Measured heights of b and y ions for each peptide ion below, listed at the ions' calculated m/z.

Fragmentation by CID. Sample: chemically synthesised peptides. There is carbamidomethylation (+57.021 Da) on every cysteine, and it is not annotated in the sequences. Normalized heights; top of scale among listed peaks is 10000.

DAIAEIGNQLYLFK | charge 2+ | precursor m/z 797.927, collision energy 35
{294.181, 1311} y2
{300.155, 435} b3
{371.193, 492} b4
{407.265, 2517} y3
{463.261, 19} y7^2+
{500.235, 1866} b5
{548.313, 187} y9^2+
{570.329, 4658} y4
{612.835, 197} y10^2+
{613.319, 3093} b6
{648.353, 670} y11^2+
{670.341, 927} b7
{683.413, 1401} y5
{704.895, 788} y12^2+
{740.414, 587} y13^2+
{784.384, 314} b8
{811.471, 479} y6
{912.442, 928} b9
{925.514, 2428} y7
{982.536, 10000} y8
{1025.526, 3154} b10
{1095.620, 4124} y9
{1188.589, 2487} b11
{1224.662, 2047} y10
{1295.699, 1476} y11
{1301.674, 2083} b12
{1408.783, 27} y12
{1448.742, 2031} b13

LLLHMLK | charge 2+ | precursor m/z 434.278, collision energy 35
{147.113, 303} y1
{227.175, 2162} b2
{260.197, 271} y2
{264.652, 26} y4^2+
{321.194, 1290} y5^2+
{340.259, 246} b3
{361.225, 21} b6^2+
{377.736, 1237} y6^2+
{391.237, 716} y3
{477.318, 437} b4
{528.296, 1901} y4
{608.359, 493} b5
{641.380, 10000} y5
{721.443, 1566} b6
{754.464, 964} y6

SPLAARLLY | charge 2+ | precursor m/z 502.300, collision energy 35
{182.081, 3674} y1
{185.092, 945} b2
{295.165, 1227} y2
{298.176, 2747} b3
{355.221, 2544} b7^2+
{369.213, 2681} b4
{408.249, 259} y3
{410.258, 2385} y7^2+
{411.763, 10000} b8^2+
{440.250, 806} b5
{458.784, 2734} y8^2+
{564.350, 1541} y4
{596.352, 1169} b6
{635.388, 6387} y5
{706.425, 6138} y6
{709.436, 4131} b7
{819.509, 2717} y7
{822.520, 8872} b8
{916.561, 33} y8

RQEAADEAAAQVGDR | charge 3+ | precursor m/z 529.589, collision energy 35
{175.119, 327} y1
{223.622, 3} y4^2+
{243.127, 13} b4^2+
{278.646, 465} b5^2+
{285.167, 56} b2
{287.651, 703} y5^2+
{290.146, 1813} y2
{323.169, 668} y6^2+
{336.159, 94} b6^2+
{347.167, 8452} y3
{358.688, 941} y7^2+
{394.206, 532} y8^2+
{400.680, 923} b7^2+
{414.210, 172} b3
{436.199, 4475} b8^2+
{446.236, 4387} y4
{458.728, 136} y9^2+
{471.717, 6768} b9^2+
{485.247, 289} b4
{507.236, 7915} b10^2+
{516.241, 229} y10^2+
{556.284, 615} b5
{571.265, 4329} b11^2+
{574.294, 4150} y5
{587.278, 19} y12^2+
{620.799, 10000} b12^2+
{645.331, 3911} y6
{649.310, 2590} b13^2+
{651.800, 24} y13^2+
{671.311, 344} b6
{706.824, 889} b14^2+
{715.829, 9} y14^2+
{716.369, 2137} y7
{787.406, 413} y8
{800.353, 883} b7
{871.390, 1115} b8
{916.448, 35} y9
{942.428, 936} b9
{1013.465, 382} b10
{1141.523, 74} b11

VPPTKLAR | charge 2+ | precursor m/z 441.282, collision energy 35
{175.119, 174} y1
{197.128, 1124} b2
{244.171, 36} y4^2+
{246.156, 52} y2
{262.166, 7} b5^2+
{294.181, 76} b3
{294.695, 76} y5^2+
{318.708, 35} b6^2+
{343.221, 2101} y6^2+
{354.226, 50} b7^2+
{359.240, 158} y3
{391.748, 10000} y7^2+
{395.229, 106} b4
{487.335, 195} y4
{523.324, 96} b5
{588.383, 218} y5
{636.408, 38} b6
{685.436, 6934} y6
{707.445, 293} b7
{782.488, 208} y7

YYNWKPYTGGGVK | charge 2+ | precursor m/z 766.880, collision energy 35
{246.181, 31} y2
{303.203, 69} y3
{327.134, 713} b2
{341.182, 31} y7^2+
{360.224, 124} y4
{417.246, 354} y5
{441.177, 1903} b3
{453.756, 134} y9^2+
{508.237, 98} b7^2+
{518.293, 484} y6
{546.795, 97} y10^2+
{587.272, 109} b9^2+
{603.817, 2659} y11^2+
{615.783, 93} b10^2+
{627.256, 1189} b4
{644.293, 156} b11^2+
{681.357, 500} y7
{685.349, 891} y12^2+
{755.351, 321} b5
{778.409, 10000} y8
{852.404, 97} b6
{906.504, 3179} y9
{1015.467, 246} b7
{1092.584, 1373} y10
{1116.515, 168} b8
{1173.536, 86} b9
{1206.627, 649} y11
{1230.558, 55} b10
{1287.579, 156} b11
{1369.690, 52} y12
{1386.648, 333} b12

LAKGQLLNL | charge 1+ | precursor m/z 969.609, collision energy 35
{313.223, 134} b3
{359.229, 93} y3
{370.245, 282} b4
{472.313, 119} y4
{498.303, 1469} b5
{600.372, 206} y5
{611.388, 4089} b6
{657.393, 495} y6
{724.472, 10000} b7
{785.488, 5898} y7
{838.515, 5166} b8
{856.525, 1731} y8

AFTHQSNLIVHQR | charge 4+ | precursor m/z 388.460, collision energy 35
{147.417, 18} y3^3+
{175.119, 26} y1
{180.440, 1} y4^3+
{219.113, 557} b2
{220.622, 147} y3^2+
{229.113, 28} b4^2+
{255.829, 11} y6^3+
{270.156, 128} y4^2+
{293.143, 15} b5^2+
{303.178, 64} y2
{320.160, 23} b3
{322.854, 49} y8^3+
{326.698, 207} y5^2+
{336.659, 25} b6^2+
{365.540, 147} y9^3+
{383.240, 3} y6^2+
{393.680, 8} b7^2+
{411.227, 269} y10^3+
{440.236, 380} y3
{440.262, 380} y7^2+
{444.909, 10000} y11^3+
{450.222, 47} b8^2+
{457.219, 38} b4
{459.574, 6} b12^3+
{483.778, 149} y8^2+
{493.932, 2107} y12^3+
{506.764, 19} b9^2+
{539.305, 389} y4
{547.807, 275} y9^2+
{556.298, 5} b10^2+
{585.278, 6} b5
{616.336, 42} y10^2+
{624.828, 2} b11^2+
{652.389, 35} y5
{666.860, 1} y11^2+
{672.310, 7} b6
{740.394, 1} y12^2+
{765.473, 1} y6
{786.353, 5} b7
{879.516, 1} y7
{899.437, 5} b8

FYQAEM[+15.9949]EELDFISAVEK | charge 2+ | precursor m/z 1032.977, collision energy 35
{311.139, 187} b2
{375.224, 1228} y3
{439.198, 823} b3
{446.261, 1523} y4
{454.740, 85} y8^2+
{510.235, 712} b4
{511.282, 270} y9^2+
{533.293, 5713} y5
{639.277, 743} b5
{640.324, 479} y11^2+
{646.377, 10000} y6
{778.363, 233} y13^2+
{786.313, 948} b6
{793.445, 3535} y7
{877.911, 3533} y15^2+
{908.472, 5264} y8
{915.355, 1459} b7
{1021.556, 3196} y9
{1044.398, 574} b8
{1150.599, 3064} y10
{1157.482, 2004} b9
{1272.509, 1750} b10
{1279.642, 2654} y11
{1419.577, 1584} b11
{1426.677, 3699} y12
{1532.661, 3376} b12
{1555.720, 1947} y13
{1619.693, 646} b13
{1626.757, 2646} y14
{1690.730, 611} b14
{1754.815, 156} y15
{1789.799, 929} b15
{1918.842, 188} b16

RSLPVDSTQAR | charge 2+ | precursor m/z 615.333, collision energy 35
{175.119, 101} y1
{244.140, 148} b2
{246.156, 92} y2
{277.176, 16} b5^2+
{334.690, 100} b6^2+
{339.164, 116} y6^2+
{357.224, 487} b3
{374.215, 61} y3
{378.206, 23} b7^2+
{428.730, 40} b8^2+
{437.225, 213} y8^2+
{454.277, 63} b4
{475.262, 171} y4
{492.759, 152} b9^2+
{493.767, 91} y9^2+
{528.278, 165} b10^2+
{537.283, 82} y10^2+
{553.346, 573} b5
{562.294, 10000} y5
{668.373, 8989} b6
{677.321, 351} y6
{755.405, 204} b7
{776.390, 81} y7
{856.452, 440} b8
{873.442, 1093} y8
{984.511, 486} b9
{986.527, 440} y9
{1055.548, 849} b10
{1073.559, 1174} y10

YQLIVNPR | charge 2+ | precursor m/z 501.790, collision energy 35
{175.119, 35} y1
{243.145, 1} y4^2+
{272.172, 541} y2
{292.129, 5024} b2
{299.687, 5} y5^2+
{356.229, 42} y6^2+
{386.215, 1255} y3
{405.213, 2673} b3
{420.259, 258} y7^2+
{485.283, 3342} y4
{518.297, 1004} b4
{598.367, 3689} y5
{617.366, 627} b5
{711.451, 10000} y6
{731.409, 320} b6
{828.461, 13} b7
{839.510, 35} y7